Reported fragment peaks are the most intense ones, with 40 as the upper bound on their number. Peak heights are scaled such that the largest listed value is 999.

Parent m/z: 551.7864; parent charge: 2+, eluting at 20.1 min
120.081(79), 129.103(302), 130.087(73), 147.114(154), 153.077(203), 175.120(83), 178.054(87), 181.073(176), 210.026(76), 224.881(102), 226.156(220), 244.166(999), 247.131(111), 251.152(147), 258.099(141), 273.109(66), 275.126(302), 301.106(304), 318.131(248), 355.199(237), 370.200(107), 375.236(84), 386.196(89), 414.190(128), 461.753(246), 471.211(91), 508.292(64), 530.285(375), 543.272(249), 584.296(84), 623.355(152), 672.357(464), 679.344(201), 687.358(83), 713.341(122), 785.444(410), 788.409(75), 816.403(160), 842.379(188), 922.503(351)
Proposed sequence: [+43.0058]-HHLGLEEPK
Conf.: 0.85
Alternatives: nothing close
Molecular formula: C48H75N15O15; Calculated mass: 1101.5567 Da; Backbone bonds with an ion: 5 of 8; Protein: Insulin-like growth factor-binding protein 2 (IGFBP2, P18065); Residues: 208-216; Species: Homo sapiens; Order taken from the database: G4-E7
Annotated peaks:
147.114,y1
244.166,y2
672.357,y6
785.444,y7
922.503,y8
461.753,y8 2+
181.073,b1
318.131,b2
129.103,y1-H2O
130.087,y1-NH3
226.156,y2-H2O
355.199,y3-H2O
153.077,a1
543.272,parent-NH3 2+
251.152,int(HL)

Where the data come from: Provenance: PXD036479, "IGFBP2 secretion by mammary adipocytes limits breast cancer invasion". The specimen is from Homo sapiens. Conditions of this sample: material: conditioned medium; extract: GFP-trap immunoprecipitation after DTBP cross-linking. The peptides result from digestion with trypsin. Fragment spectra were generated by HCD and measured on Q Exactive HF.